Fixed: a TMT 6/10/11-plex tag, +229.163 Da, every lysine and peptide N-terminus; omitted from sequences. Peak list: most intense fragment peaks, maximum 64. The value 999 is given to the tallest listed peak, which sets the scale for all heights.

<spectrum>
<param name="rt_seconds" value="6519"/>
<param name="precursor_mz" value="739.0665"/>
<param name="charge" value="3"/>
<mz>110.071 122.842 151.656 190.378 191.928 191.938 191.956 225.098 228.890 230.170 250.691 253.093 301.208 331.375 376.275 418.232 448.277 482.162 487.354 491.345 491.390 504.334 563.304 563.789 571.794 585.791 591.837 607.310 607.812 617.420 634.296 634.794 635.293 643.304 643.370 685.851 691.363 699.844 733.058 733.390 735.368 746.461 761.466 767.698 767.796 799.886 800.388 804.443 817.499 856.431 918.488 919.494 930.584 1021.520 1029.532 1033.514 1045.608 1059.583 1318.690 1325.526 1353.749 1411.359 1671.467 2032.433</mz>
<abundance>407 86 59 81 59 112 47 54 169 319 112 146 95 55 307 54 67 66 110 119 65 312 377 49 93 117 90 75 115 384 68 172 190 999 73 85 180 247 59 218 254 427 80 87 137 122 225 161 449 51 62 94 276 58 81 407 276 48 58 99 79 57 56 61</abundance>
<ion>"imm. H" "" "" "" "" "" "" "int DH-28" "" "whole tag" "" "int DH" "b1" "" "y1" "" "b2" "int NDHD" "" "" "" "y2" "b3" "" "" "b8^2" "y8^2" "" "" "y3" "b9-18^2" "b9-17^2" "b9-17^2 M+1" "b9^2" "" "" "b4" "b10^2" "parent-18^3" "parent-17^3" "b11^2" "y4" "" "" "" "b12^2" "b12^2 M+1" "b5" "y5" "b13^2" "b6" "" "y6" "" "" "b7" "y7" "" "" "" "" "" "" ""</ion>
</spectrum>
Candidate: AFDQLNDHDLAELQK (almost certain)
Chemical formula: C92[13C]8H157N23[15N]2O31
Precursor error: +4.1 ppm
Intensity explained: 74%
Bonds covered: 14 of 14
Protein: Septation ring formation regulator EzrA (ezrA, A0AAX0K4W2)
Protein positions: 70-84
Taxon: Lacticaseibacillus rhamnosus
Neutral mass: 2214.178 Da
Order not fixed by the main ion series: none

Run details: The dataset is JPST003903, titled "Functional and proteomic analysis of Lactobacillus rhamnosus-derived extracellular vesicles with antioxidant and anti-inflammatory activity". Source organism: Lacticaseibacillus rhamnosus. Sample details: strain: BS-Pro-8 (KCTC 15876BP); material: bacterial vesicles (extracellular vesicles and cell-derived vesicles, pooled); method: TMT 6-plex, nano-LC C18, Orbitrap Exploris 480; tmt channels: extracellular vesicles and cell-derived vesicles. Proteolysis: trypsin. Fragmentation was done with HCD.